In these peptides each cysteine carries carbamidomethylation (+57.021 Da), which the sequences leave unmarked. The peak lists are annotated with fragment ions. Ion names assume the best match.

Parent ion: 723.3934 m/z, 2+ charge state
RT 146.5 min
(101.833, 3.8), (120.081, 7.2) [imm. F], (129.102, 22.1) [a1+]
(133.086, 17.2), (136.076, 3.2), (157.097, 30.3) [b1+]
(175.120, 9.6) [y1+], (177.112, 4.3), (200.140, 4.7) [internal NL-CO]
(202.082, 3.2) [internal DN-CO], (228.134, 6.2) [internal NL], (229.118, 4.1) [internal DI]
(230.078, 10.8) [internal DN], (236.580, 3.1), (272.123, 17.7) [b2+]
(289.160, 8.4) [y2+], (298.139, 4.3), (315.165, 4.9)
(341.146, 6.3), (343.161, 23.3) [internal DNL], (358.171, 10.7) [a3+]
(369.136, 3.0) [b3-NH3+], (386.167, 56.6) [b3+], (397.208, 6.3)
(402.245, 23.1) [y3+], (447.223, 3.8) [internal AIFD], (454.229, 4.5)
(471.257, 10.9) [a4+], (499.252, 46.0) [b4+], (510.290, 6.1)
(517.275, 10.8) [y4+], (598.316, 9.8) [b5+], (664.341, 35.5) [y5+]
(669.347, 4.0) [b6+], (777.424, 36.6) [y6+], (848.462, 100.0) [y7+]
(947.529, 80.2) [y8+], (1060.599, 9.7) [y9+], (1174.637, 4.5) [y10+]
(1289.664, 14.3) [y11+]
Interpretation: [Carbamyl]-LDNLVAIFDINR (90%)
Molecular formula: C64H104N18O20; Explained intensity: 90%; Organism: Rattus norvegicus; Precursor neutral mass: 1444.772 Da; Residues whose order the peaks leave open: none

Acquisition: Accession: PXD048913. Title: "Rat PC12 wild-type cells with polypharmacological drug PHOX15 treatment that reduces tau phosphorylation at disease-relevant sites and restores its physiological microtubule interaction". Source organism: Rattus norvegicus. The digestion used trypsin. Data were collected on Q Exactive.